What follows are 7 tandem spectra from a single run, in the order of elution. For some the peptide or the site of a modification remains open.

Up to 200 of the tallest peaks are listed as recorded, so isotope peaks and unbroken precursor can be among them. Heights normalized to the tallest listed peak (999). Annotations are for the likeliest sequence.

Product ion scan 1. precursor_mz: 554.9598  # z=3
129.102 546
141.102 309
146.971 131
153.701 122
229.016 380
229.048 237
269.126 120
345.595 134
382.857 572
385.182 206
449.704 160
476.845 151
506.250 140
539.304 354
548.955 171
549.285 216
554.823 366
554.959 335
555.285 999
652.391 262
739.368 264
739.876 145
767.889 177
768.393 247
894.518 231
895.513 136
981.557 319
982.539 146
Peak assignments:
539.304,y4
652.391,y5
894.518,y7
981.557,y8
767.889,y14(2+)
385.182,b8(2+)
449.704,b9(2+)
506.250,b10(2+)
548.955,p-H2O(3+)
549.285,p-NH3(3+)
554.959,p(3+)
768.393,y14(2+) 13C
Match: KSGGASH[+57.0215]SELIHNLR - doubtful, 35%

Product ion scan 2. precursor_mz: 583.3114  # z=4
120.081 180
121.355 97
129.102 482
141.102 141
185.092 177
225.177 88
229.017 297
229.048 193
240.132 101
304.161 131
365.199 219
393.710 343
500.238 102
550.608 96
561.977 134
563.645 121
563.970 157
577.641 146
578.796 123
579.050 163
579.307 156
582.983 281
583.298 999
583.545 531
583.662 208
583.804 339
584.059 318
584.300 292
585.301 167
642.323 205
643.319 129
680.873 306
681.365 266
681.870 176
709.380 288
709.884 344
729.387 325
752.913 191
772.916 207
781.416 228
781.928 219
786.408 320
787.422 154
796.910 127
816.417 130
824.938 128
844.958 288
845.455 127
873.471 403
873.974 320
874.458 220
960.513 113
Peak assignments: no assignments
Match: unknown

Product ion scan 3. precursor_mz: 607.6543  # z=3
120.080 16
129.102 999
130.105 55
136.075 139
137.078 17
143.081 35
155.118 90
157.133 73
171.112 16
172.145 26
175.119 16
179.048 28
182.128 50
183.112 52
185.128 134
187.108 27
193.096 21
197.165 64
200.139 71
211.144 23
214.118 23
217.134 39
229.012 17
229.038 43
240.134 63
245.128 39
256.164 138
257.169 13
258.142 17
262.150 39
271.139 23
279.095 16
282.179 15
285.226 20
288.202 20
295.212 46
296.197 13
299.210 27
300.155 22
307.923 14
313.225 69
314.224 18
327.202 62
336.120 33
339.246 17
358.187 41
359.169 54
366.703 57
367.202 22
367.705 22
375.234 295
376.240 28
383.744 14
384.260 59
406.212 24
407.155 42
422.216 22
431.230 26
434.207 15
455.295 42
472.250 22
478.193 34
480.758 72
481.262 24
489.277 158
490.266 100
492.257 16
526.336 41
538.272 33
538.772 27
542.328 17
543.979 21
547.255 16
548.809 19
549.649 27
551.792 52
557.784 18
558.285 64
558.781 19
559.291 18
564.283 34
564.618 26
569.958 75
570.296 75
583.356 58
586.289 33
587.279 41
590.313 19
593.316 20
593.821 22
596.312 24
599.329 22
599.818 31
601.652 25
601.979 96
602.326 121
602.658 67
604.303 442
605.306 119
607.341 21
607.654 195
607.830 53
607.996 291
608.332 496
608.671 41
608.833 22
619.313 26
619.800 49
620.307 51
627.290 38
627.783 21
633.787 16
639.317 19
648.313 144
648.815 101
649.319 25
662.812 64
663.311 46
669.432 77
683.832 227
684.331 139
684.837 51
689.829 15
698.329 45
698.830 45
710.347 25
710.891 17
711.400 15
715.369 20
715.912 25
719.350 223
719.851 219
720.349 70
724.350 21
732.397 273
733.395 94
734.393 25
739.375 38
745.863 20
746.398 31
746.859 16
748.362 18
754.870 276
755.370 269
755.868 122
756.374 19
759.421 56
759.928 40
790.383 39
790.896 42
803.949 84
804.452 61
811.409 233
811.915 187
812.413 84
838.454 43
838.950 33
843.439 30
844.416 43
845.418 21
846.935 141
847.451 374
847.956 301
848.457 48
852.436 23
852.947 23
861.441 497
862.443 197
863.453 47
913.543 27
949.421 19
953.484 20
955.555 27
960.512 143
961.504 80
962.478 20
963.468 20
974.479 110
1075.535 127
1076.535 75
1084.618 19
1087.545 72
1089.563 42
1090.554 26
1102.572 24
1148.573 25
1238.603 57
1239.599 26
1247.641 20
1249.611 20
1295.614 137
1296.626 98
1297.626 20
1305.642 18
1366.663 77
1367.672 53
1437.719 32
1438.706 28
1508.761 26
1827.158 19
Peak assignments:
288.202,y2
375.234,y3
489.277,y4
604.303,y5
732.397,y6
366.703,y6(2+)
1075.535,y9
538.272,y9(2+)
1238.603,y10
619.800,y10(2+)
1295.614,y11
648.313,y11(2+)
1366.663,y12
683.832,y12(2+)
719.350,y13(2+)
754.870,y14(2+)
811.409,y15(2+)
846.935,y16(2+)
200.139,b2
313.225,b3
384.260,b4
455.295,b5
526.336,b6
583.356,b7
861.441,b9
431.230,b9(2+)
960.512,b10
480.758,b10(2+)
1089.563,b11
472.250,y4-NH3
586.289,y5-H2O
587.279,y5-NH3
715.369,y6-NH3
358.187,y6-NH3(2+)
639.317,y11-H2O(2+)
710.347,y13-H2O(2+)
745.863,y14-H2O(2+)
182.128,b2-H2O
183.112,b2-NH3
295.212,b3-H2O
296.197,b3-NH3
843.439,b9-H2O
844.416,b9-NH3
422.216,b9-H2O(2+)
172.145,a2
285.226,a3
601.652,p-H2O(3+)
601.979,p-NH3(3+)
607.654,p(3+)
143.081,int. AA
157.133,int. AL-CO
185.128,int. AL
214.118,int. AAA
240.134,int. EK-H2O
256.164,int. ALA
258.142,int. EK
271.139,int. AAAG
279.095,int. YD
327.202,int. ALAA
336.120,int. GYD
407.155,int. AGYD
136.075,Imm-Y
137.078,Imm-Y 13C
257.169,int. ALA 13C
367.202,y6(2+) 13C
376.240,y3 13C
481.262,b10(2+) 13C
538.772,y9(2+) 13C
605.306,y5 13C
620.307,y10(2+) 13C
648.815,y11(2+) 13C
649.319,y11(2+) 13C2
684.331,y12(2+) 13C
684.837,y12(2+) 13C2
719.851,y13(2+) 13C
720.349,y13(2+) 13C2
733.395,y6 13C
734.393,y6 13C2
755.370,y14(2+) 13C
755.868,y14(2+) 13C2
756.374,y14(2+) 13C3
811.915,y15(2+) 13C
812.413,y15(2+) 13C2
845.418,b9-NH3 13C
862.443,b9 13C
863.453,b9 13C2
1076.535,y9 13C
1239.599,y10 13C
1296.626,y11 13C
1297.626,y11 13C2
1367.672,y12 13C
Match: KALAAAGYDVEKN[+0.9840]NSRI - leaning, 75% / KALAAAGYDVEKNN[+0.9840]SRI - doubtful, 20%
These differ only in where the modification sits.

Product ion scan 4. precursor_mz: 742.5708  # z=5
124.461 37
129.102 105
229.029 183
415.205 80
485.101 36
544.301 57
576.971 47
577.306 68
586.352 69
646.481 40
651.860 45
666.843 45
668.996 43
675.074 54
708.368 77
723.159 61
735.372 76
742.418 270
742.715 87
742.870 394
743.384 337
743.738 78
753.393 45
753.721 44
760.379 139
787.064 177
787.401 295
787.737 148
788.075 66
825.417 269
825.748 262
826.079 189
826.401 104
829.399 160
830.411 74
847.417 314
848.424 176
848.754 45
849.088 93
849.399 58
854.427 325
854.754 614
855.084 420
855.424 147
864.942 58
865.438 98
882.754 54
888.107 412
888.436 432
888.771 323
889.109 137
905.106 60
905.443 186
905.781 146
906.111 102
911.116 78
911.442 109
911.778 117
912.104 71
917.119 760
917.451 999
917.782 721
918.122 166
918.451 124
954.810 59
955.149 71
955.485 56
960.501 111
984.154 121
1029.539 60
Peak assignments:
586.352,y10(2+)
864.942,y15(2+)
576.971,y15(3+)
753.393,y20(3+)
787.064,y21(3+)
825.417,y22(3+)
854.427,y23(3+)
888.107,y24(3+)
917.119,y25(3+)
954.810,y26(3+)
544.301,b5
760.379,b7
847.417,b8
960.501,b9
829.399,b8-H2O
415.205,b8-H2O(2+)
1029.539,b10-H2O
577.306,y15(3+) 13C
753.721,y20(3+) 13C
787.401,y21(3+) 13C
787.737,y21(3+) 13C2
788.075,y21(3+) 13C3
825.748,y22(3+) 13C
826.079,y22(3+) 13C2
848.424,b8 13C
854.754,y23(3+) 13C
855.084,y23(3+) 13C2
855.424,y23(3+) 13C3
865.438,y15(2+) 13C
888.436,y24(3+) 13C
888.771,y24(3+) 13C2
889.109,y24(3+) 13C3
917.451,y25(3+) 13C
917.782,y25(3+) 13C2
918.122,y25(3+) 13C3
955.149,y26(3+) 13C
955.485,y26(3+) 13C2
Match: KSQSLTN[+0.9840]SLSTSDTSQRGTPSEDEAKAETIRNLR - leaning, 70% / KSQ[+0.9840]SLTNSLSTSDTSQRGTPSEDEAKAETIRNLR - doubtful, 10%
These differ only in where the modification sits.

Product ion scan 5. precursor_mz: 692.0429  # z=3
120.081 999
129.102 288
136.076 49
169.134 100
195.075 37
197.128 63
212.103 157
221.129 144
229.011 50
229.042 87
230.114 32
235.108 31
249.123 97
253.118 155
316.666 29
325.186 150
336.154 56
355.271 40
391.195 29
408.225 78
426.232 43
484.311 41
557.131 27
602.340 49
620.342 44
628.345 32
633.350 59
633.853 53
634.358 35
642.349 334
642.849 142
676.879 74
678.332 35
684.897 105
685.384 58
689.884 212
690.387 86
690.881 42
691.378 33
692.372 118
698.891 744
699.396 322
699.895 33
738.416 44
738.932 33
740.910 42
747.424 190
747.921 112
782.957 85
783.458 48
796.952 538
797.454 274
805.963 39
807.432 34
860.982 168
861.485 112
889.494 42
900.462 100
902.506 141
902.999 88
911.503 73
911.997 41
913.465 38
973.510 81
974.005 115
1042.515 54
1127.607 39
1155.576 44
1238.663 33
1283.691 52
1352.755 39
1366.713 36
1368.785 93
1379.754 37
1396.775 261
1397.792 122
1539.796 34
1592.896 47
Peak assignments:
253.118,y2
973.510,y17(2+)
355.271,b3
484.311,b4
913.465,b8
1283.691,b11
642.349,b11(2+)
1396.775,b12
698.891,b12(2+)
747.424,b13(2+)
1592.896,b14
796.952,b14(2+)
860.982,b15(2+)
911.503,b16(2+)
235.108,y2-H2O
336.154,y3-H2O
169.134,b3-H2O(2+)
633.350,b11-H2O(2+)
1379.754,b12-NH3
689.884,b12-H2O(2+)
738.416,b13-H2O(2+)
902.506,b16-H2O(2+)
1368.785,a12
197.128,int. PV
212.103,int. QT-H2O
221.129,int. TF-CO
230.114,int. QT
249.123,int. TF
325.186,int. PVQ
426.232,int. PVQT
120.081,Imm-F
633.853,b11-H2O(2+) 13C
634.358,b11-H2O(2+) 13C2
642.849,b11(2+) 13C
690.387,b12-H2O(2+) 13C
699.396,b12(2+) 13C
699.895,b12(2+) 13C2
747.921,b13(2+) 13C
797.454,b14(2+) 13C
861.485,b15(2+) 13C
902.999,b16-H2O(2+) 13C
911.997,b16(2+) 13C
974.005,y17(2+) 13C
Match: KLLEGEENRITIPVQTFS - confident, 99%

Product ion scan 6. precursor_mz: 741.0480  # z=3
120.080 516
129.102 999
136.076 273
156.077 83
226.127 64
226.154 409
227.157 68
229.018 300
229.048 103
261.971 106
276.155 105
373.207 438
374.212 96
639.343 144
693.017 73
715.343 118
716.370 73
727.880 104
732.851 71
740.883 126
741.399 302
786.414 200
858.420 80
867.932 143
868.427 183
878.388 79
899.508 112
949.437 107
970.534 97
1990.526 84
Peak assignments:
276.155,y2
373.207,y3
639.343,b5
786.414,b6
899.508,b7
970.534,b8
867.932,b14(2+)
226.154,int. PK
120.080,Imm-F
136.076,Imm-Y
227.157,int. PK 13C
374.212,y3 13C
868.427,b14(2+) 13C
Match: KFSLYFLAYEDKNDIPKE selected as M+1 - fairly confident, 90%

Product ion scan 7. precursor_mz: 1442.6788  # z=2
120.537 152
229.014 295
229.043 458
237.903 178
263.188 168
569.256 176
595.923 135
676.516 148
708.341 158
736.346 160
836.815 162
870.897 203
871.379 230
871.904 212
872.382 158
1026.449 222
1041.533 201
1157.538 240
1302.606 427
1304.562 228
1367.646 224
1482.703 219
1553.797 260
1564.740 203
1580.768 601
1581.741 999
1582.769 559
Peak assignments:
1302.606,y12
1041.533,b9
1367.646,b11
1580.768,b13
569.256,int. PVADAD
Match: KLLNQEEGEYYNVPVADADNC[+57.0215]SLLQ selected as M+2 - tentative, 55%

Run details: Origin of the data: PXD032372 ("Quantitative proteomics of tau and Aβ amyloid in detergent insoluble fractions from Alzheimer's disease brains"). The sample was obtained from Homo sapiens. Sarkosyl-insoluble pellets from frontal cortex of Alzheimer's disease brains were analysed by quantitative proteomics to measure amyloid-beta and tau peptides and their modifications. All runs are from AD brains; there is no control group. Sample details: material: frontal cortex; clinical group: Alzheimer's disease. The peptides result from digestion with Lys-N. Fragment spectra were generated by HCD and measured on Orbitrap Eclipse.